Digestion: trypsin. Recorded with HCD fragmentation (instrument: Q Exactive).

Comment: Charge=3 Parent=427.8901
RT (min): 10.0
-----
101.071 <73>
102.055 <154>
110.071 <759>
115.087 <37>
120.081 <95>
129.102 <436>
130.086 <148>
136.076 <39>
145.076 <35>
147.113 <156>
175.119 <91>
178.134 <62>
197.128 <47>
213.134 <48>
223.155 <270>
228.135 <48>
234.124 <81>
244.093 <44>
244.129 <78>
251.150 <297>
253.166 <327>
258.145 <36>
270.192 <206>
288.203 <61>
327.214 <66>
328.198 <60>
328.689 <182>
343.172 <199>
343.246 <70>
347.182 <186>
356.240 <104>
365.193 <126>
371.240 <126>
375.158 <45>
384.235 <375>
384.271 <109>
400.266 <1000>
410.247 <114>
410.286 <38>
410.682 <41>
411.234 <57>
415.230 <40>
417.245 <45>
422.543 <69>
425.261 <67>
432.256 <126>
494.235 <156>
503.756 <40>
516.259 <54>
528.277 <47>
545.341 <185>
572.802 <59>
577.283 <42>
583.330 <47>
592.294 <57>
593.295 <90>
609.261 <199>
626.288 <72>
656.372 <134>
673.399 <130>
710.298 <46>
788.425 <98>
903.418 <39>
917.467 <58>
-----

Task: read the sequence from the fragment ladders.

Precursor m/z 427.8901, charge 3+, neutral mass 1280.648 Da.

We read the y series from the C-terminus, starting from water plus a proton (19.018):
y1 147.113: +128.095 = K
y3 432.256: +285.143 = a gap that fits E + R, or V + W (order open)
y4 545.341: +113.085 = L/I
y5 673.399: +128.058 = Q
y6 788.425: +115.026 = D
y7 917.467: +129.042 = E
Taking the last y ion from MH+ leaves 364.19 = an unassigned stretch

b series, N-terminal end first, starting from the mass of a proton (1.007):
b2 251.150: +250.143 = a gap that fits H + L/I (order open)
b3 365.193: +114.043 = N
b4 494.235: +129.042 = E
b5 609.261: +115.026 = D

Reading, N- to C-terminus: {250.143}NEDQL{285.143}K (unresolved stretches are given as masses). L = Leu or Ile.

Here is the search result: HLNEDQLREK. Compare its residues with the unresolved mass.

The gap of 250.143 is HL, calculated 250.143.
The gap of 285.143 is RE, calculated 285.144.
Whole peptide: calculated 1280.647 Da, measured 1280.648.

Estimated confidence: firm, 99%
Identified fragments: 101.071 [Imm-Q], 102.055 [Imm-E], 110.071 [Imm-H], 129.102 [y1-H2O], 130.086 [y1-NH3], 147.113 [y1], 223.155 [a2], 228.135 [int(LN)], 244.093 [int(NE)], 251.150 [b2], 258.145 [y2-H2O], 270.192 [int(LR)], 328.198 [y5-H2O++], 328.689 [y5-NH3++], 347.182 [b3-H2O], 365.193 [b3], 415.230 [y3-NH3], 432.256 [y3], 494.235 [b4], 503.756 [b8++], 516.259 [y8++], 545.341 [y4], 572.802 [y9++], 609.261 [b5], 656.372 [y5-NH3], 673.399 [y5], 788.425 [y6], 917.467 [y7]